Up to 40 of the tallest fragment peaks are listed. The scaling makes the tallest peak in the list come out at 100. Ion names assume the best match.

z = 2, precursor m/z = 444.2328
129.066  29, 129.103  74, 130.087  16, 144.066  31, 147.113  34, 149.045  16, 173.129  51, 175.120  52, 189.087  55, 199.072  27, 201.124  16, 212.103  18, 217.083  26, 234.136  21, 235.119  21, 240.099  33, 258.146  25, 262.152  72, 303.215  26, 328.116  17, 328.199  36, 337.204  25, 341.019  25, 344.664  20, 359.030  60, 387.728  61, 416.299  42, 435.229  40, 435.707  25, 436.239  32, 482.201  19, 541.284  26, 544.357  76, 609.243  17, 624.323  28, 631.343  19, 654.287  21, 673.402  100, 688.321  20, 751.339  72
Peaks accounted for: 147.113 is y1 +K | 631.343 is y5 | 129.103 is y1-H2O | 130.087 is y1-NH3 | 258.146 is y2-NH3 | 240.099 is b2-NH3 | 482.201 is b4-H2O | 435.229 is p-H2O^2
Peptide matches: {"QQENIQK": "90%"}
Modified residues: none
Elemental formula: C36H62N12O14
Theoretical neutral mass: 886.4508 Da
Explained intensity: 18%
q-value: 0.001
Source protein: B30.2/SPRY domain-containing protein (si:ch211-14a17.10, A0A8P4GA14)
Organism: Dicentrarchus labrax

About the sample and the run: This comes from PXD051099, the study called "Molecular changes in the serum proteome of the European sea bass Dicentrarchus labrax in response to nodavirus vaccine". The sample originates from Dicentrarchus labrax. Experimental condition: material: blood serum. Digestion enzyme: trypsin. The measurements were made on Orbitrap Exploris 480.